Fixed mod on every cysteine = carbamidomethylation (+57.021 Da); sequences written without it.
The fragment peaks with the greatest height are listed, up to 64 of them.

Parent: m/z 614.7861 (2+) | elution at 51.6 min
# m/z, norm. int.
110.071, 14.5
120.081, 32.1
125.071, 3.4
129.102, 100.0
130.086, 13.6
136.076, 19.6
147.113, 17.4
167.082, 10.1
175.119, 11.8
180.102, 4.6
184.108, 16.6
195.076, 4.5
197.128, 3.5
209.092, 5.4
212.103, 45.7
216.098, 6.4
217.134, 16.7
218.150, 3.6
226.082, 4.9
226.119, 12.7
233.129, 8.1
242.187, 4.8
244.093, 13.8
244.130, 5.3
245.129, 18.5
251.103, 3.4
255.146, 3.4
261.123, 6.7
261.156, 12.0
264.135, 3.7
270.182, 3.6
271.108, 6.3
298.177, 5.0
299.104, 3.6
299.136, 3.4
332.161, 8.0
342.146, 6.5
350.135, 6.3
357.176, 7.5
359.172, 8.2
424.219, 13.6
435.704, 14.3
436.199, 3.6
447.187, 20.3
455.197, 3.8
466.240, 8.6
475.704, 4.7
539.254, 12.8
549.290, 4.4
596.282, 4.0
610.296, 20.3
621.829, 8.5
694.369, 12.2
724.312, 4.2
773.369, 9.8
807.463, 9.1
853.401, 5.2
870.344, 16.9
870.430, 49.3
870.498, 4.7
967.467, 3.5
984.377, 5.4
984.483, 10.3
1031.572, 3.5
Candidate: FPNPYADYNK - confident, 99%
Calculated mass: 1227.5560 Da; Precursor error: +1.3 ppm; Source protein: Glutathione S-transferase LANCL1 (LANCL1, O43813); Position in protein: 6-15; Species: Homo sapiens; Neutral mass: 1227.558 Da; Stretches of unproven order: F1-P2, P4-D7
Peak identities:
y1	147.113
y2	261.156
y3	424.219
y7^2	435.704
b2	245.129
b3	359.172
y1-H2O	129.102
y1-NH3	130.086
y2-NH3	244.130
b3-NH3	342.146
a2	217.134
internal-PYA	332.161
internal-YAD	350.135
internal-PYAD	447.187
immonium F	120.081
immonium Y	136.076

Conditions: The specimen is from Homo sapiens. Sample details: clinical group: histologically normal; time: adult; material: frontal cortex; extract: basic reversed-phase peptide fractionation; method: basic reversed-phase fractionation, LTQ Orbitrap Elite; fraction: 16. How were the ions fragmented? By HCD.